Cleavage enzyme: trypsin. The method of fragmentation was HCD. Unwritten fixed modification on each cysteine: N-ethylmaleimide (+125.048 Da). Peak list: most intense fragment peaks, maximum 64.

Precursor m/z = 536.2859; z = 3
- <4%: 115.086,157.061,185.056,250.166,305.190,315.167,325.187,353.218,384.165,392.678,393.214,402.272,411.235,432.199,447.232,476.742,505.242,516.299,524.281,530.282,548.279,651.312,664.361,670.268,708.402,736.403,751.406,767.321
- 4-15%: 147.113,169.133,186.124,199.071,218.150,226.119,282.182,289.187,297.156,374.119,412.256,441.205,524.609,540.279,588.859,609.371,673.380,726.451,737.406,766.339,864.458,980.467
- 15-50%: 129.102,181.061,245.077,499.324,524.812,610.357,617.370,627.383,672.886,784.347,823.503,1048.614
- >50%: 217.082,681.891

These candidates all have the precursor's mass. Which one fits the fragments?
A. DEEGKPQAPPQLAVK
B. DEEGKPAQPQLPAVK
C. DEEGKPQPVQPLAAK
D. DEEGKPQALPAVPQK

Answer: C
Matching b and y ions: 12 for A, 8 for B, 21 for C and 12 for D.

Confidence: 99%
Fragment assignments:
- y13^2+, 681.891
- a2, 217.082
- y8, 823.503
- y12^2+, 617.370
- y5, 499.324
- b2, 245.077
- y13-H2O^2+, 672.886
- y10, 1048.614
- y1-H2O, 129.102
- y6-NH3, 610.357
- y10^2+, 524.812
- y6, 627.383
- b7, 784.347
- y8^2+, 412.256
- internal PQ, 226.119
- y3, 289.187
- internal GK, 186.124
- y2, 218.150
- y11^2+, 588.859
- b8^2+, 441.205
- y7, 726.451
- b9, 980.467
- y1, 147.113
- b3, 374.119
- b7-H2O, 766.339
- y14-H2O^2+, 737.406
- internal EGK-H2O, 297.156
- y13-NH3^2+, 673.380
- internal PLA, 282.182
- internal PLAA, 353.218
- y10-NH3^2+, 516.299
- internal QPV, 325.187
- y5^2+, 250.166
- parent-H2O^3+, 530.282
- internal EGK, 315.167
- b7-NH3^2+, 384.165
- b7^2+, 392.678
- b7-NH3, 767.321
- b8-H2O^2+, 432.199
- internal GKPQ, 411.235
- y4, 402.272